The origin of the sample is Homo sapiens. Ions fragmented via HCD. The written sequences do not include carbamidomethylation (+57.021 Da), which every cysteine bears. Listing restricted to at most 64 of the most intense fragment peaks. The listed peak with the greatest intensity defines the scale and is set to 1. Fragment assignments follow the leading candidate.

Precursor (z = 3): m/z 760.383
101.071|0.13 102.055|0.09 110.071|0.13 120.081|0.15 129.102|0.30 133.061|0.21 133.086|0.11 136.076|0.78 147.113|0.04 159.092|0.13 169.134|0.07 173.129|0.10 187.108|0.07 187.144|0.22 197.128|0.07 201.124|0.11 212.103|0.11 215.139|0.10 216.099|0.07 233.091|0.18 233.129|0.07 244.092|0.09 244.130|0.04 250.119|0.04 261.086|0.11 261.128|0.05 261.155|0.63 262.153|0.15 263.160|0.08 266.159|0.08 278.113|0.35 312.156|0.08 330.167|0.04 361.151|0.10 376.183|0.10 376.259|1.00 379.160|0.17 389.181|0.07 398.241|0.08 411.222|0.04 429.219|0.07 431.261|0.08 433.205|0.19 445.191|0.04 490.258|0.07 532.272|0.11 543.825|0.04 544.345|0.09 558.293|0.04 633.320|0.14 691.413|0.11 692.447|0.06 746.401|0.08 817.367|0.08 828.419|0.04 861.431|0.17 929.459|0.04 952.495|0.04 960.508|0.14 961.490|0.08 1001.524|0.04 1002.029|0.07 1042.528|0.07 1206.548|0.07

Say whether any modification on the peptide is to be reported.
Yes, the following: deamidation on N18.

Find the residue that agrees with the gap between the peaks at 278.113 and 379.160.
Between the peaks lies a gap of 101.047, matching threonine (T), for which the residue mass is 101.048.

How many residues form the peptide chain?
Its length is 20 residues.

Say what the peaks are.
[(136.076, "imm Y"), (261.155, "y2"), (278.113, "b2"), (129.102, "y1-H2O"), (187.144, "TI-CO internal"), (433.205, "y4"), (379.160, "b3"), (861.431, "y8"), (960.508, "y9"), (633.320, "y6"), (101.071, "imm Q"), (201.124, "TV internal"), (532.272, "y5"), (261.086, "b2-NH3"), (173.129, "TV-CO internal"), (361.151, "b3-H2O"), (215.139, "TI internal"), (376.183, "y3"), (244.092, "DQ internal"), (746.401, "y7"), (312.156, "TID-H2O internal"), (817.367, "b7-H2O"), (216.099, "NT internal"), (197.128, "TI-H2O internal"), (1002.029, "y18 2+ isotope"), (445.191, "TIDD internal"), (250.119, "a2"), (1001.524, "y18 2+"), (828.419, "y15-NH3 2+"), (147.113, "y1"), (244.130, "y2-NH3"), (952.495, "b17 2+"), (330.167, "TID internal")]

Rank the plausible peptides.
{"YNTIDDLKDQIVDLTVGN(+0.98)NK": "strong, 95%"}